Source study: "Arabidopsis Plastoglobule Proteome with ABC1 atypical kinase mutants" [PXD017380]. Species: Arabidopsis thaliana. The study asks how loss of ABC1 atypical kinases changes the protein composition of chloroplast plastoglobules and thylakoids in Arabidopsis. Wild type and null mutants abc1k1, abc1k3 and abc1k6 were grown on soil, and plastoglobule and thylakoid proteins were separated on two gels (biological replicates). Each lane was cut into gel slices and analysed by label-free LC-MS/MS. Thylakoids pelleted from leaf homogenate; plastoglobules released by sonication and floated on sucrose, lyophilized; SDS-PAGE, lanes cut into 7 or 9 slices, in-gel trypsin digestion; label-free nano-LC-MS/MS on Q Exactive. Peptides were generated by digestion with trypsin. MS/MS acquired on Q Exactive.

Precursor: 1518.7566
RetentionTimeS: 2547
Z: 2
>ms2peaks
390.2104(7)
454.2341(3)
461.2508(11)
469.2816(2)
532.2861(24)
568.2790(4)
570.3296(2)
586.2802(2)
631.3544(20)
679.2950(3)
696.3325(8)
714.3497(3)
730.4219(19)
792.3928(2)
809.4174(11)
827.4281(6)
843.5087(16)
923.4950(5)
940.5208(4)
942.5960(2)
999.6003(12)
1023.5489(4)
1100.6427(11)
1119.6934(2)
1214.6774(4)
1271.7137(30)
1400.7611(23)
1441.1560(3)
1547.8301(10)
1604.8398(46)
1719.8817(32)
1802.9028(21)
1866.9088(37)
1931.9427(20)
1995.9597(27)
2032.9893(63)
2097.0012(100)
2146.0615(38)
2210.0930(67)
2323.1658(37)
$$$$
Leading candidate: EQTLNQLLTEM[+15.9949]DGFEGNTGVIVVAATNR (0.99)
PTMs: oxidation on M11
Calculated monoisotopic mass: 3035.4870 Da
Share of listed intensity explained: 84%
Cleavages seen: 20 of 27
Precursor neutral mass: 3035.499 Da
Residues whose order the peaks leave open: E1-N5, G19-V20, T26-R28
Fragment assignments: 390.2104 is y3, 461.2508 is y4, 532.2861 is y5, 631.3544 is y6, 730.4219 is y7, 843.5087 is y8, 999.6003 is y10, 1100.6427 is y11, 1214.6774 is y12, 1271.7137 is y13, 1400.7611 is y14, 1547.8301 is y15, 1604.8398 is y16, 1719.8817 is y17, 1866.9088 is y18, 1995.9597 is y19, 2097.0012 is y20, 2210.0930 is y21, 2323.1658 is y22, 586.2802 is b5, 714.3497 is b6, 827.4281 is b7, 940.5208 is b8, 1802.9028 is y18-CH4SO, 1931.9427 is y19-CH4SO, 454.2341 is b4-H2O, 568.2790 is b5-H2O, 696.3325 is b6-H2O, 809.4174 is b7-H2O, 923.4950 is b8-NH3, 1023.5489 is b9-H2O, 469.2816 is int. LNQL